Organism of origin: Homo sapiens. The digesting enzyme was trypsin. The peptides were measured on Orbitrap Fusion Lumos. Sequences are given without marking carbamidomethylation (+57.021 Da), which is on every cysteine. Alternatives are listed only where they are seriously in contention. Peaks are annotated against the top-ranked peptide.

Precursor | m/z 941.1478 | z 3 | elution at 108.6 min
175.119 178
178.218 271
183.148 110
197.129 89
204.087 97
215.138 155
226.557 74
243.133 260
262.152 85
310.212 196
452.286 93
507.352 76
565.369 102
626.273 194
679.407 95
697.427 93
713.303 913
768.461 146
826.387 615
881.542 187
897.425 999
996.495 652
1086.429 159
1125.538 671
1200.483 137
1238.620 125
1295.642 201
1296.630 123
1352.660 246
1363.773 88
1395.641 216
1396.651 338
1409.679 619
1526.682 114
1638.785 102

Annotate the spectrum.
y1 +R	175.119
y4 +CQY	626.273
y5 +S	713.303
y6 +I	826.387
y7 +A	897.425
y8 +V	996.495
y9 +E	1125.538
y10 +L	1238.620
y11 +G	1295.642
y12 +G	1352.660
y13 +G	1409.679
b7	697.427
b8 +A	768.461
b9 +I	881.542
b7-H2O	679.407
internal LE-CO	215.138
internal LE	243.133
internal PIV	310.212
internal PIVAA	452.286
internal PIVAAI	565.369

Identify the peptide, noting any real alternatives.
1) STKPIVAAINGSCLGGGLEVAISCQYR, 99%

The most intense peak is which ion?
The ion observed at m/z 897.425 is y7. It represents the last 7 residues (AISCQYR), charge 1+.

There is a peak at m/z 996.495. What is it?
That peak, m/z 996.495, is y8: the last 8 residues (VAISCQYR), charge 1+.